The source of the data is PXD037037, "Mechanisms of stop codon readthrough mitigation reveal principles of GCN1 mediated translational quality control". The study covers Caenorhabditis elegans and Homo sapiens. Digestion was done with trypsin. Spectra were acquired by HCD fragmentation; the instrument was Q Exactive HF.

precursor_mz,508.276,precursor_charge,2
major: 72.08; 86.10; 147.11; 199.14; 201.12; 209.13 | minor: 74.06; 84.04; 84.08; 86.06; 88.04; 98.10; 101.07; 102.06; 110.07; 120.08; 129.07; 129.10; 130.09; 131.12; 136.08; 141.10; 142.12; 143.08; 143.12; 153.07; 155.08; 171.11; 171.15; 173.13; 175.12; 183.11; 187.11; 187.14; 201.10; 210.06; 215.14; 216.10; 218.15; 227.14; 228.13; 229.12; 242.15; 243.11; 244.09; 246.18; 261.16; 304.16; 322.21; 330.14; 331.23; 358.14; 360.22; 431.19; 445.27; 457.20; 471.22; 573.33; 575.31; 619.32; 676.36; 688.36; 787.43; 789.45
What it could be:
- DLVDQNIAK (99%)
Matched intensity: 53%; Bond coverage: 7 of 8; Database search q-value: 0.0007; Protein: Peptidase S28 (pcp-3, O02252); Neutral mass: 1014.537 Da; Stretches of unproven order: D1-L2
Peak assignments: [(72.08, "V immonium"), (84.04, "Q-NH3 immonium"), (84.08, "K-NH3 immonium"), (86.10, "L/I immonium"), (88.04, "a1"), (101.07, "Q immonium"), (129.10, "y1-H2O"), (130.09, "y1-NH3"), (147.11, "y1"), (201.12, "a2"), (216.10, "int. DQ-CO"), (218.15, "y2"), (228.13, "int. NI"), (229.12, "b2"), (243.11, "int. QN"), (244.09, "int. DQ"), (331.23, "y3"), (358.14, "int. DQN"), (445.27, "y4"), (457.20, "int. VDQN"), (471.22, "int. DQNI"), (573.33, "y5"), (688.36, "y6"), (787.43, "y7")]